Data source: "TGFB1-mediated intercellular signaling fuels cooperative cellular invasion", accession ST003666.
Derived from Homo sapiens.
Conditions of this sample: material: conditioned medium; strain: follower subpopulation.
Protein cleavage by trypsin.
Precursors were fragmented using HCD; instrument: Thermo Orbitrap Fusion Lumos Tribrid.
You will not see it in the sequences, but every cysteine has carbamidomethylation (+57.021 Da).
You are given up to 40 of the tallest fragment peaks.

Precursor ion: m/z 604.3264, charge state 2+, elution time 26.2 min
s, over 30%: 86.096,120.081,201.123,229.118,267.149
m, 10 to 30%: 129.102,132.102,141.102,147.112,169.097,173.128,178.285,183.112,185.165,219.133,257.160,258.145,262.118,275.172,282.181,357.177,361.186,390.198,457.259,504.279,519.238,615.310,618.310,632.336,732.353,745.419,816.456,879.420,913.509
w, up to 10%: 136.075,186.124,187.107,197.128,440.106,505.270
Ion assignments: L/I immonium 86.096, F immonium 120.081, a_2 267.149, y_5 504.279, int(PA) 169.097, y_7 745.419, int(PA-CO) 141.102, y_9 913.509, y_9++ 457.259, y_8 816.456, y_1-H2O 129.102, y_1 147.112, y_6 632.336, y_6-NH3 615.310, int(PAL) 282.181
First choice: FFPALQGAQTK
Probability correct: 0.80
Alternatives: FFPALQGATQK - 0.20
The order of two neighbouring residues is in doubt.